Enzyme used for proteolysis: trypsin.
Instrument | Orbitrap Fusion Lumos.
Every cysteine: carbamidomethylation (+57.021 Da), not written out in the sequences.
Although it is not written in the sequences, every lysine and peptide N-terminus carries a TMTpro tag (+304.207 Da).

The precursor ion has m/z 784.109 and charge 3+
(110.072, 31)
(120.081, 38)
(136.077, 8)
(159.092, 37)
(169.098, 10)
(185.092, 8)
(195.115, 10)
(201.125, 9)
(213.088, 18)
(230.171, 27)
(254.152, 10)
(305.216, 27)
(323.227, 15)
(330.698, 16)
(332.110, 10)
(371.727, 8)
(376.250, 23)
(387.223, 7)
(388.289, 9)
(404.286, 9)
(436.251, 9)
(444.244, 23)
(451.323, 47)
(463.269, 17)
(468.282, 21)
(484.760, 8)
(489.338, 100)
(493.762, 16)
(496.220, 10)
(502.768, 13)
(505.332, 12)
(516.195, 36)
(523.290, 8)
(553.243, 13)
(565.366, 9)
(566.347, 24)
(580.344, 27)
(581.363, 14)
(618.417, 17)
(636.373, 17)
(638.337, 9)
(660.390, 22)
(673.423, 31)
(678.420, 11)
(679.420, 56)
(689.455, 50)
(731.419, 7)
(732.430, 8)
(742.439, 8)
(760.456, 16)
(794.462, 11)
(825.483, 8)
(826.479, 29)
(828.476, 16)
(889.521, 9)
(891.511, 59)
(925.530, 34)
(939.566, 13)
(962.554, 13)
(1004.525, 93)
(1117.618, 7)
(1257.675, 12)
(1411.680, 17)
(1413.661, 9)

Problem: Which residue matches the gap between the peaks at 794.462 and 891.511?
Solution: The gap comes to 97.049. The residue that fits is proline (P), residue mass 97.053.

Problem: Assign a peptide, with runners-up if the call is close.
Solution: ALPSSEDLASLAPDLDK
Confidence: near certain, 99%
Close rivals: none

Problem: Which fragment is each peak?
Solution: 305.216 -> whole tag, 332.110 -> int SED, 376.250 -> b1, 451.323 -> y1, 489.338 -> b2, 516.195 -> int PSSED, 566.347 -> y2, 673.423 -> b4, 731.419 -> y11++, 742.439 -> b5-H2O, 760.456 -> b5, 794.462 -> y4, 891.511 -> y5, 962.554 -> y6, 1004.525 -> b7, 1117.618 -> b8, 1257.675 -> b10-H2O